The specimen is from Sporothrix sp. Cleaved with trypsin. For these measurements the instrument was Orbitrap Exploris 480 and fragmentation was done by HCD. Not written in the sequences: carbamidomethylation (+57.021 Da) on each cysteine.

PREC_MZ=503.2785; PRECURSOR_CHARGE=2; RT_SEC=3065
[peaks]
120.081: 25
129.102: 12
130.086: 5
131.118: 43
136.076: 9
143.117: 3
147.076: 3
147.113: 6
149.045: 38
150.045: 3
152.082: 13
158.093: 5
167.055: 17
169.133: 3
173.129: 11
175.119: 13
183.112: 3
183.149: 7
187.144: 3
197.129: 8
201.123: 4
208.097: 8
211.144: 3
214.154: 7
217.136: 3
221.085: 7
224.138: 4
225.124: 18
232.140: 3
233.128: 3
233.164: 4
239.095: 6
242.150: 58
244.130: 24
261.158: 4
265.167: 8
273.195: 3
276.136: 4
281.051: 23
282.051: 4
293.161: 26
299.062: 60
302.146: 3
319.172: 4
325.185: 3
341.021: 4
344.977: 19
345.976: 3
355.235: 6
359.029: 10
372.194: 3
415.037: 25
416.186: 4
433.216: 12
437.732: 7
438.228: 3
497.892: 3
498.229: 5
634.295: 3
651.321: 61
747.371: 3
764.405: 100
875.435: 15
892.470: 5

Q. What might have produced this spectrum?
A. {"LQLFANSGR": "99%"}

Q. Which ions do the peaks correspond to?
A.
120.081: immonium F
158.093: y1-NH3
175.119: y1
214.154: a2
224.138: b2-H2O
225.124: b2-NH3
232.140: y2
233.164: internal LF-CO
242.150: b2
261.158: internal LF
302.146: y3-NH3
319.172: y3
355.235: b3
416.186: y4-NH3
433.216: y4
437.732: y8-H2O^2+
634.295: y6-NH3
651.321: y6
764.405: y7
875.435: y8-NH3
892.470: y8